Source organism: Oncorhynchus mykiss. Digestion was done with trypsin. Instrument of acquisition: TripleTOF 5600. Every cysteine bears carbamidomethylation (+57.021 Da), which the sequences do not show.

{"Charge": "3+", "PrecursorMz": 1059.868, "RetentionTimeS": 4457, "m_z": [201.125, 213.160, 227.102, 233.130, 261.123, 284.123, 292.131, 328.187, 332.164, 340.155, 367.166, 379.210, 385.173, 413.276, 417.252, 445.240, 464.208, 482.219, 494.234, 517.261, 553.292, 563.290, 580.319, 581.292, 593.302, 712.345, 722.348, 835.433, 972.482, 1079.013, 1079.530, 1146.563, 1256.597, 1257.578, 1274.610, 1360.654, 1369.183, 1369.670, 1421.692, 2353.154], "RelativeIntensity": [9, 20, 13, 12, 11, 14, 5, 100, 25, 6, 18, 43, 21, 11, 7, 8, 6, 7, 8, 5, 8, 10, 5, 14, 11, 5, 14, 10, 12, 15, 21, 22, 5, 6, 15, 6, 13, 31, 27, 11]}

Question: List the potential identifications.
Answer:
1. VLDIPEGTPVPYALYQFQSSHLEVDGFR, near certain

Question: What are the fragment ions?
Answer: 213.160 (b2+); 227.102 (PE internal); 233.130 (PY-CO internal); 261.123 (PY internal); 284.123 (PEG internal); 292.131 (YQ internal); 328.187 (b3+); 332.164 (PYA internal); 379.210 (y3+); 385.173 (PEGT internal); 494.234 (y4+); 581.292 (PEGTPV internal); 593.302 (y5+); 722.348 (y6+); 835.433 (y7+); 972.482 (y8+); 1079.013 (y18++); 1146.563 (y10+); 1256.597 (y11-H2O+); 1257.578 (y11-NH3+); 1274.610 (y11+); 1360.654 (y24-NH3++); 1369.183 (y24++); 1421.692 (y12+); 2353.154 (y20+)

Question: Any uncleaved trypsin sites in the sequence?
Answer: It has none.

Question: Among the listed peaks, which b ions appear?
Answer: b2 and b3.

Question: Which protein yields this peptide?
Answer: Cadherin 17, LI cadherin (liver-intestine) (LOC110535663, A0A8K9UYX7), residues 73 to 100.

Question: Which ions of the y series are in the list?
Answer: y3, y4, y5, y6, y7, y8, y10, y11, y12, y18, y20 and y24.